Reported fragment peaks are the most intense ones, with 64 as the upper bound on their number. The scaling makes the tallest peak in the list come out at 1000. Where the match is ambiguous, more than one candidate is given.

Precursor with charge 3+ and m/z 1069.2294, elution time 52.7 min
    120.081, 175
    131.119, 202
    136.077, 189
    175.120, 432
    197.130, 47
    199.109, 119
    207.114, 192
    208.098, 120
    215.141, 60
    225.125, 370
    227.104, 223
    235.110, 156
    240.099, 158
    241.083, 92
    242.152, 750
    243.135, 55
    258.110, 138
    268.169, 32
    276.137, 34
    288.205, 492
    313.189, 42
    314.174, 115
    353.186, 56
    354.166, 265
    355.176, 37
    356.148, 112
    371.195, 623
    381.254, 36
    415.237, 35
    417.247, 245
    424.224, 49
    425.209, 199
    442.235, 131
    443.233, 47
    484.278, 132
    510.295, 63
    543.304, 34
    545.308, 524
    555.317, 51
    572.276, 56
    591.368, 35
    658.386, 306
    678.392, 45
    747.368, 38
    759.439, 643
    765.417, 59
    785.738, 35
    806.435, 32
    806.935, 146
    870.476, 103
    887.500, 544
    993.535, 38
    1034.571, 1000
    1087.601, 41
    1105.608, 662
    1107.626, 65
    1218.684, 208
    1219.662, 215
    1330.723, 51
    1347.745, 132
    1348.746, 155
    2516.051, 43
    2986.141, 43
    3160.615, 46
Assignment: [Carbamyl]-VFQKAINNSFAPEKLQELAFQTIQEIR
Assignment confidence: likely
Close rivals: VFQKAINNSFAPEK[Carbamyl]LQELAFQTIQEIR - unlikely
The doubt is over which residue is modified.
From protein: DNA replication ATP-dependent helicase/nuclease DNA2 (DNA2, P51530)
Residues: 165-191
Species: Homo sapiens
Peaks accounted for, assuming the first: 120.081 -> immonium F | 175.120 -> y1 | 197.130 -> internal TI-H2O | 199.109 -> internal PE-CO | 207.114 -> internal SF-CO | 215.141 -> internal TI | 225.125 -> internal EL-H2O | 227.104 -> internal PE | 235.110 -> internal SF | 240.099 -> internal QE-H2O | 242.152 -> internal LQ | 243.135 -> internal EL | 258.110 -> internal QE | 276.137 -> internal FQ | 288.205 -> y2 | 314.174 -> internal ELA | 353.186 -> internal LQE-H2O | 371.195 -> internal LQE | 417.247 -> y3 | 442.235 -> internal QELA | 484.278 -> internal LQEL | 545.308 -> y4 | 658.386 -> y5 | 759.439 -> y6 | 870.476 -> y7-NH3 | 887.500 -> y7 | 1034.571 -> y8 | 1087.601 -> y9-H2O | 1105.608 -> y9 | 1218.684 -> y10 | 1330.723 -> y23²⁺ | 1347.745 -> y11 | 1348.746 -> y11 M+1

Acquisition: The sample was taken from Homo sapiens. Fragmentation method: HCD.